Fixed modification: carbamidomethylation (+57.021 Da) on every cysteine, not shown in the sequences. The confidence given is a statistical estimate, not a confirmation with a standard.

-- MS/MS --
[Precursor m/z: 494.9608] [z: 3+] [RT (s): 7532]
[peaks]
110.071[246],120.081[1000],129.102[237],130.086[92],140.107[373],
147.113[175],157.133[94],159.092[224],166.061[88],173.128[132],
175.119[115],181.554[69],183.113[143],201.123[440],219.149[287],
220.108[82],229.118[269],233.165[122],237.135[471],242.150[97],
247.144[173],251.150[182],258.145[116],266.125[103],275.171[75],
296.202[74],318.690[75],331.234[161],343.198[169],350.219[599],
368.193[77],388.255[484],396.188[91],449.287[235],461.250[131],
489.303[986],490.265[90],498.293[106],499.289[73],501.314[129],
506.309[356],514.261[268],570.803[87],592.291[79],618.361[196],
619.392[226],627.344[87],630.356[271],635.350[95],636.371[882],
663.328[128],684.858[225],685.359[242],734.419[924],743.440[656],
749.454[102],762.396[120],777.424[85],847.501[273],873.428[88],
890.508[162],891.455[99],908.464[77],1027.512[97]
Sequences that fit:
* VHLVGIDIFTGK[Propionyl]K (90%)
Mods: propionylation on K12
Mass error: -0.0 ppm
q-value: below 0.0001
Measured neutral mass: 1481.861 Da
Peaks accounted for: y1 (147.11), y2 (331.23), y3 (388.26), y4 (489.30), y5 (636.37), y5++ (318.69), y6 (749.45), b2 (237.14), b3 (350.22), b4 (449.29), b5 (506.31), b6 (619.39), b7 (734.42), b8 (847.50), y1-H2O (129.10), y1-NH3 (130.09), y5-H2O (618.36), internal ID-CO (201.12), internal ID (229.12), internal GK[Propionyl] (242.15), internal HL (251.15), internal TGK[Propionyl] (343.20), internal FTGK[Propionyl] (490.27), imm H (110.07), imm F (120.08)

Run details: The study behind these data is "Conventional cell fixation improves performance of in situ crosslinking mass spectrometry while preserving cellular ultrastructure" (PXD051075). Organisms in this study: Escherichia coli and Homo sapiens. The peptides come from proteins digested with trypsin. Tandem mass spectra were obtained on Orbitrap Eclipse by means of HCD fragmentation.